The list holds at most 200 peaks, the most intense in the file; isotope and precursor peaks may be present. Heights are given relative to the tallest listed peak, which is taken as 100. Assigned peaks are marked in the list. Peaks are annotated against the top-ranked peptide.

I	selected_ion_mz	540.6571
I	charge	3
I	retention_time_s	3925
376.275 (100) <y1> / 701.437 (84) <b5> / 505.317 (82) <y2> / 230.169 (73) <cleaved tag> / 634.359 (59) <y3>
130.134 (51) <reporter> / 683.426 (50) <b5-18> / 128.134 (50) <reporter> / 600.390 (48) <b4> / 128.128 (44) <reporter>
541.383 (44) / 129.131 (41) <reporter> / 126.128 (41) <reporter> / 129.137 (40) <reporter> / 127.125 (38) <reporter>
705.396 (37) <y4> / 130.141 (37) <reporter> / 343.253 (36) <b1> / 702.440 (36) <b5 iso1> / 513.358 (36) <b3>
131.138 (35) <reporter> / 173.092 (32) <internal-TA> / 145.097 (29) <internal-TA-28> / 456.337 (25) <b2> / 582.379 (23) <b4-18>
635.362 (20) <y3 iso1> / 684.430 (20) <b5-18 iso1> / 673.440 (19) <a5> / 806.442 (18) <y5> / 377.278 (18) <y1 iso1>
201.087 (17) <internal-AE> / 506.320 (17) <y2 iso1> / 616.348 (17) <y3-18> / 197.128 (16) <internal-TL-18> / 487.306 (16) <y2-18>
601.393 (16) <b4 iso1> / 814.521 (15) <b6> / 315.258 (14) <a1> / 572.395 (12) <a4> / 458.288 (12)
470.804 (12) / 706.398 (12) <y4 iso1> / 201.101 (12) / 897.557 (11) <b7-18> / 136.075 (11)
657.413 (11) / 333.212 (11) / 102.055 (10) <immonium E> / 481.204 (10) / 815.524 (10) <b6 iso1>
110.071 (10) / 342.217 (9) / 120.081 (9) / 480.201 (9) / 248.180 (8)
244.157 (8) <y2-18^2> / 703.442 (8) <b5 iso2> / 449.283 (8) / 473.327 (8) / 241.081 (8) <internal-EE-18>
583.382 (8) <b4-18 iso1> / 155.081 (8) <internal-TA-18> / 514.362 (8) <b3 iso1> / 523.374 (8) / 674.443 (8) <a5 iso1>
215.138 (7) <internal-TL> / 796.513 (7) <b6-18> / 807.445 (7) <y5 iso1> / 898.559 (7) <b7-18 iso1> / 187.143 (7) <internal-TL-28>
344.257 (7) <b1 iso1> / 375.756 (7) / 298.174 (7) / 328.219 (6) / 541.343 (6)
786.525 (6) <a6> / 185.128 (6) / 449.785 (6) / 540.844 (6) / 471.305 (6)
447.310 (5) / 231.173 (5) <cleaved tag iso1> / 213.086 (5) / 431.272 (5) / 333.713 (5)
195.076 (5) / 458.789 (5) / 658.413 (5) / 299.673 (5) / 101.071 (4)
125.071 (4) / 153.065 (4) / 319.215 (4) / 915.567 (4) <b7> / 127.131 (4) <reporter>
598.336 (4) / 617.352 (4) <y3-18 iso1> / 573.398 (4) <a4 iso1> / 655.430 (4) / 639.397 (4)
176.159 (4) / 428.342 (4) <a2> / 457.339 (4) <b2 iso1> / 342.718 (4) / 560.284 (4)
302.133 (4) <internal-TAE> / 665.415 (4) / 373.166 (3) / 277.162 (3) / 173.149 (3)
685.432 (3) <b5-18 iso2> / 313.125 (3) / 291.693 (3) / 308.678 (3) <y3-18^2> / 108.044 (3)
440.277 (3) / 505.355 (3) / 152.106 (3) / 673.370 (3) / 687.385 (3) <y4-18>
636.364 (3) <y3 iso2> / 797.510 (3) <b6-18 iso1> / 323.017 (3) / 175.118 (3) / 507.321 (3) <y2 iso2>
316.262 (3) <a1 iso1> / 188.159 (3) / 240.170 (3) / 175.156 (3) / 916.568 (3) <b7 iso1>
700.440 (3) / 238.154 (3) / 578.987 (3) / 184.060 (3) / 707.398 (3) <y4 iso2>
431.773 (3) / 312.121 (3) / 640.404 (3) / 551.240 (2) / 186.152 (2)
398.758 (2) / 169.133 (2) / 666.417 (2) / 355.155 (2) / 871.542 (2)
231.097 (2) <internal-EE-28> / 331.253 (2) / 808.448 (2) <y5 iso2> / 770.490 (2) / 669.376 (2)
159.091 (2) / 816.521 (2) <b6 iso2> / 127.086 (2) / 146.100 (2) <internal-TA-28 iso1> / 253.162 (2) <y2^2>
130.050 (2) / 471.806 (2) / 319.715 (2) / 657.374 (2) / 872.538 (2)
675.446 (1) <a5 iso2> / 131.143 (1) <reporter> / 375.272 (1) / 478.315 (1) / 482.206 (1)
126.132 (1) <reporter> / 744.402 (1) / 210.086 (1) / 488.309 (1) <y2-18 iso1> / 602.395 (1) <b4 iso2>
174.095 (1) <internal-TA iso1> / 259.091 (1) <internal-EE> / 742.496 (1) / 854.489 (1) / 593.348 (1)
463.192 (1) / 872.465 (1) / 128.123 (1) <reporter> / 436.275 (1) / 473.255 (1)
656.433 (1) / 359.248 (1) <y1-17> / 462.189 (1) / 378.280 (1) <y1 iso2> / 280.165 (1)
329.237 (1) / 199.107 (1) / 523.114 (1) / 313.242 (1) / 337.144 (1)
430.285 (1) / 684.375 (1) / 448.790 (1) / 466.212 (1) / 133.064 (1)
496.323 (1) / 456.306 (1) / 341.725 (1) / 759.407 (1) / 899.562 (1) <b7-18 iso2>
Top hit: (+229.16)-LLGSTLTAEEK(+229.16)
Est. probability: 0.99
Elemental formula: C66[13C]8H128N14[15N]2O23; Calculated monoisotopic mass: 1618.9547 Da; Mass error: -3.2 ppm; Intensity explained: 78%; Bond coverage: 10 of 10; Source protein: Actin-related protein 5 (Actr5, Q80US4); Location: 284-294; Neutral mass: 1618.949 Da; Stretches of unproven order: none

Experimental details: This sample is of Mus musculus origin. Experimental condition: material: CD4+ T cell blasts; extract: streptavidin affinity purification; mixed: p110δ-AviTag vs control pull-down, unstimulated vs TCR-stimulated. The proteins were cleaved with trypsin. Spectra were acquired by HCD fragmentation; the instrument was Q Exactive Plus.